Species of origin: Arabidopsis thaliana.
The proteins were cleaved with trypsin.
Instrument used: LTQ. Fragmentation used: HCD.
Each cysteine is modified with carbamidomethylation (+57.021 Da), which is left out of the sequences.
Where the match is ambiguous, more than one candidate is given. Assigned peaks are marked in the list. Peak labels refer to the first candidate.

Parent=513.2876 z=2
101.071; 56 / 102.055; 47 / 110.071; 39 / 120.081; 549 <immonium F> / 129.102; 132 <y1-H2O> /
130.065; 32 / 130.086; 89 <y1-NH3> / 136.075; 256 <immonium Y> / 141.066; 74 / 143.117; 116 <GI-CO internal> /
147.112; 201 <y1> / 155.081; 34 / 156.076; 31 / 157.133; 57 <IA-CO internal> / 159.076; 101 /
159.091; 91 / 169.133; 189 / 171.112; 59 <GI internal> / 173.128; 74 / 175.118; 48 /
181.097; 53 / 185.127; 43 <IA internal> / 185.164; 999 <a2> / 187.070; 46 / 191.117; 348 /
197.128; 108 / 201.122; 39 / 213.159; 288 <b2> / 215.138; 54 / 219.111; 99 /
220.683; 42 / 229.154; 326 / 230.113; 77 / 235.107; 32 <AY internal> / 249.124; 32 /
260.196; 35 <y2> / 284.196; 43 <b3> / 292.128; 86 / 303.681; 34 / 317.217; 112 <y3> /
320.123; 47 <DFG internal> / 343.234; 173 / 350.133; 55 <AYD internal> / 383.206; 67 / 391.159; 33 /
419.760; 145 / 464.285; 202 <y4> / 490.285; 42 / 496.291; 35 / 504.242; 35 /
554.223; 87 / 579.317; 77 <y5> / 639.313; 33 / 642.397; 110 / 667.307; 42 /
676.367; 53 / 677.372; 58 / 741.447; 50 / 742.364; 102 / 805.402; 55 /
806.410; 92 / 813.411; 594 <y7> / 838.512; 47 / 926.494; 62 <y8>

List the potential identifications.
VIAYDFGIK - 99%

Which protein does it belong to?
Carbamoyl phosphate synthase small chain, chloroplastic (CARA, Q9LVW7), residues 244 to 252; the same sequence is also encoded elsewhere (other genes: 4).

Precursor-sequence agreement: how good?
Compared with the calculated m/z (513.2869), the error amounts to +1.3 ppm.